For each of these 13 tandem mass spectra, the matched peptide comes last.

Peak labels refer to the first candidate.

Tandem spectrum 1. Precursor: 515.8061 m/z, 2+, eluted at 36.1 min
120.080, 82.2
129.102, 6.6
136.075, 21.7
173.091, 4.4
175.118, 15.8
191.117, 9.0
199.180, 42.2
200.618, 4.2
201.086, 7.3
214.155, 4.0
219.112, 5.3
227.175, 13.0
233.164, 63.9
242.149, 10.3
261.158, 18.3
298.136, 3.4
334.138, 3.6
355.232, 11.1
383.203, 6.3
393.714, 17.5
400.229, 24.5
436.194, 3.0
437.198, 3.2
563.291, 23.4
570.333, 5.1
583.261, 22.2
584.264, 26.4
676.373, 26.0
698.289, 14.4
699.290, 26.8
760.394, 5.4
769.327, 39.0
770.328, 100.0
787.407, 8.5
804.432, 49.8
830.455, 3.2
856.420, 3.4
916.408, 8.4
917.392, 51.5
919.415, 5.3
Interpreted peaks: 175.118 = y1 | 400.229 = y3 | 563.291 = y4 | 676.373 = y5 | 804.432 = y6 | 227.175 = b2 | 355.232 = b3 | 383.203 = y3-NH3 | 787.407 = y6-NH3 | 199.180 = a2 | 136.075 = Imm-Y
Putative peptide: LIQLYPQR, probability 99%
Elemental formula: C48H79N13O12; Monoisotopic mass: 1029.5971 Da; Explained intensity: 30%; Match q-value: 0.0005

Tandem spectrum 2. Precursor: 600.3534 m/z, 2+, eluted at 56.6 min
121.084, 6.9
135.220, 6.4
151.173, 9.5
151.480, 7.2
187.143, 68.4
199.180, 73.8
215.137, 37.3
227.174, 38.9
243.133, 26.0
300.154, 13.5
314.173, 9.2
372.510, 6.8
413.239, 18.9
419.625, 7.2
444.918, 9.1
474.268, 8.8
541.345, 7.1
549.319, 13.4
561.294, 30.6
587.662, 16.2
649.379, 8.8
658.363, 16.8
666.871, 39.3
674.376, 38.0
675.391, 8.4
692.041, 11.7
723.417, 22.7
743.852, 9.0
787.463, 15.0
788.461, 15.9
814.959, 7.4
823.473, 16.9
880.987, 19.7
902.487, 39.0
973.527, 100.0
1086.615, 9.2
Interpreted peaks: 474.268 = y4 | 561.294 = y5 | 674.376 = y6 | 787.463 = y7 | 902.487 = y8 | 973.527 = y9 | 1086.615 = y10 | 227.174 = b2 | 413.239 = b4 | 199.180 = a2 | 215.137 = int. IE-CO | 243.133 = int. IE | 300.154 = int. LAD
Putative peptide: LLADLLSGIER, probability 99%
Elemental formula: C53H94N14O17; Monoisotopic mass: 1198.6921 Da; Explained intensity: 57%; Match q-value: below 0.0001

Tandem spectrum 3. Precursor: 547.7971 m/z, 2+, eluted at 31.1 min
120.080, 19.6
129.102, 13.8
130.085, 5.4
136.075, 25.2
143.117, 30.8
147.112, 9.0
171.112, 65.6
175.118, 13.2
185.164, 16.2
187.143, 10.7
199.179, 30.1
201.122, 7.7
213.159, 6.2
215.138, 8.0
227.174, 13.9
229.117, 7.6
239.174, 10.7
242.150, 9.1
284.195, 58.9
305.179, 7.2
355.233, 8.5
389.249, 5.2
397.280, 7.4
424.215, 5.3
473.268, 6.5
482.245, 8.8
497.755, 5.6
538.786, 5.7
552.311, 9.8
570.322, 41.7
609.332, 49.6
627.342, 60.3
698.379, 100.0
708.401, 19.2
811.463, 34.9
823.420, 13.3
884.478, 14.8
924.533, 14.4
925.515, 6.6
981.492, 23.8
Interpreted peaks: 175.118 = y1 | 389.249 = y3 | 552.311 = y4 | 609.332 = y5 | 708.401 = y6 | 823.420 = y7 | 981.492 = y9 | 171.112 = b2 | 482.245 = y9-H2O²⁺ | 143.117 = a2 | 538.786 = parent-H2O²⁺ | 136.075 = Imm-Y
Putative peptide: LGTDVGYTIR, probability 99%
Elemental formula: C48H79N13O16; Monoisotopic mass: 1093.5768 Da; Explained intensity: 33%; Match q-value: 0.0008

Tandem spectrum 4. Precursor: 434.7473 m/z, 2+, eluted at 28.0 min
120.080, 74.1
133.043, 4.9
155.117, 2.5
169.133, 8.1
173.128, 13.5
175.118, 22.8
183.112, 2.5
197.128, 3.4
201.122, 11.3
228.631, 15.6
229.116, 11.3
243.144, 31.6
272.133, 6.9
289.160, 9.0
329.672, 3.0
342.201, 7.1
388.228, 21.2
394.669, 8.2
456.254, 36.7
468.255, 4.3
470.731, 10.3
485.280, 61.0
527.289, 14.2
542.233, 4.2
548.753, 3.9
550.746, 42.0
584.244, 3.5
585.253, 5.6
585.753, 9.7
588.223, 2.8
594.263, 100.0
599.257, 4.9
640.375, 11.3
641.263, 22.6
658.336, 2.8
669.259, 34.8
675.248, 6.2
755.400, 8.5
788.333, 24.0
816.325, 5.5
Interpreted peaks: 175.118 = y1 | 456.254 = y4 | 228.631 = y4²⁺ | 527.289 = y5 | 640.375 = y6 | 755.400 = y7 | 229.116 = b2 | 342.201 = b3 | 201.122 = a2
Putative peptide: LDLAPPSR, probability 99%
Elemental formula: C38H65N11O12; Monoisotopic mass: 867.4814 Da; Explained intensity: 21%; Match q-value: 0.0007

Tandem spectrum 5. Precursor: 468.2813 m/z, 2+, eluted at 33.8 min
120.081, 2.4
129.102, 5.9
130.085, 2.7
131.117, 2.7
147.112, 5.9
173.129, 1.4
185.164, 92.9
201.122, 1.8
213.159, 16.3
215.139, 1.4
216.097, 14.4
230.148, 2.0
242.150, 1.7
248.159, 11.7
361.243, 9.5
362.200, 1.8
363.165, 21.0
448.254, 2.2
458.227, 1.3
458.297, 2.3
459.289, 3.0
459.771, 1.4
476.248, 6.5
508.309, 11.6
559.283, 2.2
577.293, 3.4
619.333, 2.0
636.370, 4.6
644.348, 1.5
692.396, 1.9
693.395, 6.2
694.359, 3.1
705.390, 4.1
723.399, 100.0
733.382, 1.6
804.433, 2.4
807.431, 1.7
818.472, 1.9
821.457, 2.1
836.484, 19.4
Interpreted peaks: 147.112 = y1 | 248.159 = y2 | 361.243 = y3 | 508.309 = y4 | 636.370 = y5 | 723.399 = y6 | 362.200 = y6²⁺ | 836.484 = y7 | 213.159 = b2 | 129.102 = y1-H2O | 130.085 = y1-NH3 | 230.148 = y2-H2O | 705.390 = y6-H2O | 818.472 = y7-H2O | 185.164 = a2 | 459.771 = parent-NH3²⁺ | 173.129 = int. IS-CO | 201.122 = int. IS | 215.139 = int. LT | 216.097 = int. SQ | 363.165 = int. SQF | 476.248 = int. ISQF | 120.081 = Imm-F
Putative peptide: VISQFLTK, probability 99%
Elemental formula: C44H74N10O12; Monoisotopic mass: 934.5488 Da; Explained intensity: 89%; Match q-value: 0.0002

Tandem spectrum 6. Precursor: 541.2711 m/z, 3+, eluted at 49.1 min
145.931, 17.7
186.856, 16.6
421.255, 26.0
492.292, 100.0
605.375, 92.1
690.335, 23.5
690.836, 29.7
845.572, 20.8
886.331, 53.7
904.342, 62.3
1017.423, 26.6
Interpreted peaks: 421.255 = y3 | 492.292 = y4 | 605.375 = y5 | 690.335 = y11²⁺ | 904.342 = b7 | 1017.423 = b8 | 886.331 = b7-H2O | 690.836 = y11²⁺ isotope
Putative peptide: ELDRC(cam)DDILAFVR, probability 90%
Elemental formula: C69H112N20O23S; Monoisotopic mass: 1620.7930 Da; Explained intensity: 88%; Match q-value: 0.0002

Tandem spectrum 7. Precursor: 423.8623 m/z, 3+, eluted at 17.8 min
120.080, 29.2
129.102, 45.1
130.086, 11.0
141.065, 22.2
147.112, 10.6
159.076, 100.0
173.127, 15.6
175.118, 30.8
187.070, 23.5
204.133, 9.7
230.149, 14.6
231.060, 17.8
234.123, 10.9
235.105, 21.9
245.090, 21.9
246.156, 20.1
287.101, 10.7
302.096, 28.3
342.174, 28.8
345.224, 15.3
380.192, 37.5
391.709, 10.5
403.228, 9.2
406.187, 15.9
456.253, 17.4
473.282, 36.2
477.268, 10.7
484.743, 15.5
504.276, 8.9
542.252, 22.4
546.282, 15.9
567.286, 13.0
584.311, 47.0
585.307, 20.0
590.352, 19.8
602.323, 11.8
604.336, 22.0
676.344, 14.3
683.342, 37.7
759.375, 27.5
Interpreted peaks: 147.112 = y1 | 204.133 = y2 | 546.282 = y5 | 683.342 = y6 | 342.174 = y6²⁺ | 391.709 = y7²⁺ | 484.743 = y9²⁺ | 542.252 = y10²⁺ | 187.070 = b2 | 302.096 = b3 | 129.102 = y1-H2O | 130.086 = y1-NH3 | 159.076 = a2
Putative peptide: DADDAVHDLNGK, probability 99%
Elemental formula: C51H80N16O22; Monoisotopic mass: 1268.5633 Da; Explained intensity: 40%; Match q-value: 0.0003

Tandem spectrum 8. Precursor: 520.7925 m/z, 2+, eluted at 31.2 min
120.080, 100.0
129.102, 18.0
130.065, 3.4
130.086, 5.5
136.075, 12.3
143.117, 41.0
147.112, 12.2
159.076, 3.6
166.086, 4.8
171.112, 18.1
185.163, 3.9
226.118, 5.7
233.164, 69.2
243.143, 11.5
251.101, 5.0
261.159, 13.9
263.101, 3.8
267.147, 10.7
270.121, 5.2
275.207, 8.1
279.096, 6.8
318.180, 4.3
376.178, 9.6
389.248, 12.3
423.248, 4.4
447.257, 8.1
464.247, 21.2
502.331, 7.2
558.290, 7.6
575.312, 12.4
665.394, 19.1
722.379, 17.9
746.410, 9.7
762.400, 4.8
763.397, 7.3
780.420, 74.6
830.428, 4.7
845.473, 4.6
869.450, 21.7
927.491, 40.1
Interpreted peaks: 147.112 = y1 | 275.207 = y2 | 389.248 = y3 | 502.331 = y4 | 665.394 = y5 | 780.420 = y6 | 927.491 = y7 | 464.247 = y7²⁺ | 261.159 = b2 | 129.102 = y1-H2O | 130.086 = y1-NH3 | 763.397 = y6-NH3 | 233.164 = a2 | 243.143 = int. NK | 251.101 = int. DY-CO | 263.101 = int. FD | 279.096 = int. DY | 120.080 = Imm-F | 136.075 = Imm-Y
Putative peptide: LFDYLNKK, probability 99%
Elemental formula: C50H77N11O13; Monoisotopic mass: 1039.5702 Da; Explained intensity: 69%; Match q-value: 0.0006

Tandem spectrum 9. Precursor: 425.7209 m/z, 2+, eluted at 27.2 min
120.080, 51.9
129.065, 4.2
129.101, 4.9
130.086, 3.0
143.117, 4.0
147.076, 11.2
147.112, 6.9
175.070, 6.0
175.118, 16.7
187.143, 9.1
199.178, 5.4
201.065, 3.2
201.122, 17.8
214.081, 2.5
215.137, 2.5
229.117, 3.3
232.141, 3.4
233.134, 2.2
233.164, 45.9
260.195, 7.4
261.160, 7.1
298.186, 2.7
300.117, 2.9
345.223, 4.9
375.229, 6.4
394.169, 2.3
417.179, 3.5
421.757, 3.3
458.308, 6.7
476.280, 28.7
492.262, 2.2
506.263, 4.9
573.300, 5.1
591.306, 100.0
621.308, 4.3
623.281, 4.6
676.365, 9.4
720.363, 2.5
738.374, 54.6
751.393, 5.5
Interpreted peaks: 147.112 = y1 | 260.195 = y2 | 506.263 = y4 | 676.365 = y6 | 175.070 = b2 | 129.101 = y1-H2O | 130.086 = y1-NH3 | 214.081 = b3-H2O | 147.076 = a2
Putative peptide: SSGIMDIK, probability 90%
Elemental formula: C35H63N9O13S; Monoisotopic mass: 849.4266 Da; Explained intensity: 12%; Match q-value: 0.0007

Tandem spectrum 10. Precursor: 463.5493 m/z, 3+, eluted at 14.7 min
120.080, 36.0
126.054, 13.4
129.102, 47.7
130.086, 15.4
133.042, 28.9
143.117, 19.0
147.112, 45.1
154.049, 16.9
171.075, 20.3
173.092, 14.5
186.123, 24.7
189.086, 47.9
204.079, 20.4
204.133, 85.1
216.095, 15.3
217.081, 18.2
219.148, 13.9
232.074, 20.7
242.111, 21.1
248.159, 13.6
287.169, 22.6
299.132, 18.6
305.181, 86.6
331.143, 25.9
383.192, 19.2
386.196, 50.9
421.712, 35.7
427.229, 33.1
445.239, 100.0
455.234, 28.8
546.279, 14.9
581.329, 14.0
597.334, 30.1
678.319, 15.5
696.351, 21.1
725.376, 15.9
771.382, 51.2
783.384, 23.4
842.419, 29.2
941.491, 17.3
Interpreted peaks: 546.279 = y4 | 771.382 = y6 | 386.196 = y6²⁺ | 842.419 = y7 | 421.712 = y7²⁺ | 941.491 = y8 | 217.081 = b2 | 189.086 = a2 | 331.143 = int. C(cam)AV | 133.042 = Imm-C(cam)
Putative peptide: SEC(cam)AVAPQHYAR, probability 90%
Elemental formula: C58H89N19O19S; Monoisotopic mass: 1387.6303 Da; Explained intensity: 27%; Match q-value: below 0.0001

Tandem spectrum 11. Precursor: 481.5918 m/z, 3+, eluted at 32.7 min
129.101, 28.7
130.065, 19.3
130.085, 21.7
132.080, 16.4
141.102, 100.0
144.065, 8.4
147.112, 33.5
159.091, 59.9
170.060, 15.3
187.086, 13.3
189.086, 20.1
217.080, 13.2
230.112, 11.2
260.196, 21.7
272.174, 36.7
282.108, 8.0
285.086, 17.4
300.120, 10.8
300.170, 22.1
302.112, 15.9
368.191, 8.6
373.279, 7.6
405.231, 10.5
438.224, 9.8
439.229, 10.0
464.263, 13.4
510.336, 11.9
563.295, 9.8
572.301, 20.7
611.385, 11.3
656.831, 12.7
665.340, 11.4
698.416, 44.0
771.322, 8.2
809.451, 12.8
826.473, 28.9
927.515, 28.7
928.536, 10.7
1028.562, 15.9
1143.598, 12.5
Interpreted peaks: 147.112 = y1 | 260.196 = y2 | 373.279 = y3 | 510.336 = y4 | 611.385 = y5 | 698.416 = y6 | 826.473 = y7 | 927.515 = y8 | 464.263 = y8²⁺ | 1028.562 = y9 | 1143.598 = y10 | 572.301 = y10²⁺ | 665.340 = y11²⁺ | 300.170 = b2 | 129.101 = y1-H2O | 130.085 = y1-NH3 | 809.451 = y7-NH3 | 405.231 = y7-NH3²⁺ | 563.295 = y10-H2O²⁺ | 656.831 = y11-NH3²⁺ | 272.174 = a2 | 189.086 = int. ST | 217.080 = int. DT | 230.112 = int. TQ | 302.112 = int. WD | 439.229 = int. STHI | 159.091 = Imm-W
Putative peptide: IWDTTQSTHILK, probability 99%
Elemental formula: C65H103N17O20; Monoisotopic mass: 1441.7565 Da; Explained intensity: 69%; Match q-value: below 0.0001

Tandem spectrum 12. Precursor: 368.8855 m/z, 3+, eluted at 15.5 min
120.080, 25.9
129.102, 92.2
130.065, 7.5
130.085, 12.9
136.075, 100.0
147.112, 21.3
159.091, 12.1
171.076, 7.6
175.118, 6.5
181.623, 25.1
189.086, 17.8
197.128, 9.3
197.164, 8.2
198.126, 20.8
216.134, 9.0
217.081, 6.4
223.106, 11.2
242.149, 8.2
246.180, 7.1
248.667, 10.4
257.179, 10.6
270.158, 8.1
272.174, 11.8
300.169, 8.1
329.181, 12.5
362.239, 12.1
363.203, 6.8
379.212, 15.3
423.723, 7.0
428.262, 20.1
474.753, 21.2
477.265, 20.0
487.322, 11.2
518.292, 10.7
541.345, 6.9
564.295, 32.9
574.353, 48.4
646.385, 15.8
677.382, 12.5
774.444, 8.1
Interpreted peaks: 147.112 = y1 | 362.239 = y3 | 181.623 = y3²⁺ | 477.265 = y4 | 564.295 = y5 | 677.382 = y6 | 428.262 = b3 | 541.345 = b4 | 129.102 = y1-H2O | 130.085 = y1-NH3 | 423.723 = y7-NH3²⁺ | 363.203 = parent-NH3³⁺ | 159.091 = Imm-W
Putative peptide: KIWLSDSKK, probability 99%
Elemental formula: C51H85N13O14; Monoisotopic mass: 1103.6339 Da; Explained intensity: 39%; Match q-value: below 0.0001

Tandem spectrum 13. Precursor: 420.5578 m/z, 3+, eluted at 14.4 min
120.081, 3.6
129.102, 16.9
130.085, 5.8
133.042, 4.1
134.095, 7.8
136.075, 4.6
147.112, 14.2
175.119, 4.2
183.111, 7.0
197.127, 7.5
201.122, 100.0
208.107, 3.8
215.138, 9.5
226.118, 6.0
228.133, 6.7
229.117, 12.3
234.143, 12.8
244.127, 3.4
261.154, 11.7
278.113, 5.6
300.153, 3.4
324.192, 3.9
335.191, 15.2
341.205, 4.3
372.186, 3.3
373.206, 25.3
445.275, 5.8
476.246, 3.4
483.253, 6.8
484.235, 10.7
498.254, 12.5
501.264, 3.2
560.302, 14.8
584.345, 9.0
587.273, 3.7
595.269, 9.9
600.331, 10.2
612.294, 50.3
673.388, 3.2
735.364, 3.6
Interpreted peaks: 147.112 = y1 | 261.154 = y2 | 445.275 = y4 | 560.302 = y5 | 673.388 = y6 | 244.127 = b2 | 372.186 = b3 | 587.273 = b5 | 129.102 = y1-H2O | 130.085 = y1-NH3 | 226.118 = b2-H2O
Putative peptide: DKQSQIDAINK, probability 99%
Elemental formula: C52H90N16O20; Monoisotopic mass: 1258.6517 Da; Explained intensity: 20%; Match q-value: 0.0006

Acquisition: The sample was obtained from Caenorhabditis elegans. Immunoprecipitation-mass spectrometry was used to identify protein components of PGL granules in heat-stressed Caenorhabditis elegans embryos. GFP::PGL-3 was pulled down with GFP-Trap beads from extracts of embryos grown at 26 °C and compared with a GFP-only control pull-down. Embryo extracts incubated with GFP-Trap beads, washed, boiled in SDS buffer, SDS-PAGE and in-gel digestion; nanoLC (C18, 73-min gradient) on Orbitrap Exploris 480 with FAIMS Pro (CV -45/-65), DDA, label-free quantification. Sample details: material: embryos; treatment: heat stress (26 °C); extract: GFP-Trap immunoprecipitation. Cleaved with trypsin. MS instrument: Orbitrap Exploris 480 | fragmentation: HCD.